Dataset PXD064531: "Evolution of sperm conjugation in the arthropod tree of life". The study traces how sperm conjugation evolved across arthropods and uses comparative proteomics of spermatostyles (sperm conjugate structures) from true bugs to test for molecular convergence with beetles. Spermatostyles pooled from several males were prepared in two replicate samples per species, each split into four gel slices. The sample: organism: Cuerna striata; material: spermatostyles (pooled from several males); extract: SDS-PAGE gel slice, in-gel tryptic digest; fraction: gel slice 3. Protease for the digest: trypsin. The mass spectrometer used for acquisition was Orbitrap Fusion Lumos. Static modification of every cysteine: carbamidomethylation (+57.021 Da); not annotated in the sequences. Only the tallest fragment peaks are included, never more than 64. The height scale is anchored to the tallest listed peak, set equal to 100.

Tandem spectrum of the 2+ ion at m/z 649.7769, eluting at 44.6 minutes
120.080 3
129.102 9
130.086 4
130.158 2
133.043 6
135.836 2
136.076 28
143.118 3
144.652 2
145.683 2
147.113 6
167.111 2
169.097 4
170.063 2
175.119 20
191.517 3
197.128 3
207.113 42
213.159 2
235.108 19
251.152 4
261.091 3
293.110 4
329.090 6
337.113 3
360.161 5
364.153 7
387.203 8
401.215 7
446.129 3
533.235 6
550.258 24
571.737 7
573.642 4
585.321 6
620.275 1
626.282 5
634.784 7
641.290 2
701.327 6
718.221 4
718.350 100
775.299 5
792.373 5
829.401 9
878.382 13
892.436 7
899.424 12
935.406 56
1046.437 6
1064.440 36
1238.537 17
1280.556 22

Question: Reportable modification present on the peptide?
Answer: None to report.

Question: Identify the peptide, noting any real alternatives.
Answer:
- AYEGCPAPYDR | 99%

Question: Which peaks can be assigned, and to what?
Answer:
| m/z | ion |
|---|---|
| 133.043 | imm(C(cam)) |
| 136.076 | imm(Y) |
| 169.097 | int PA |
| 175.119 | y1 |
| 207.113 | a2 |
| 235.108 | b2 |
| 364.153 | b3 |
| 533.235 | y4-NH3 |
| 550.258 | y4 |
| 701.327 | y6-NH3 |
| 718.350 | y6 |
| 878.382 | y7 |
| 935.406 | y8 |
| 1046.437 | y9-H2O |
| 1064.440 | y9 |

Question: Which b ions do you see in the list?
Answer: b2 and b3.

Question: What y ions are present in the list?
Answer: y1, y4, y6, y7, y8 and y9.

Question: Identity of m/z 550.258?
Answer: The ion y4 gives the peak at m/z 550.258; it corresponds to the last 4 residues (PYDR), charge 1+.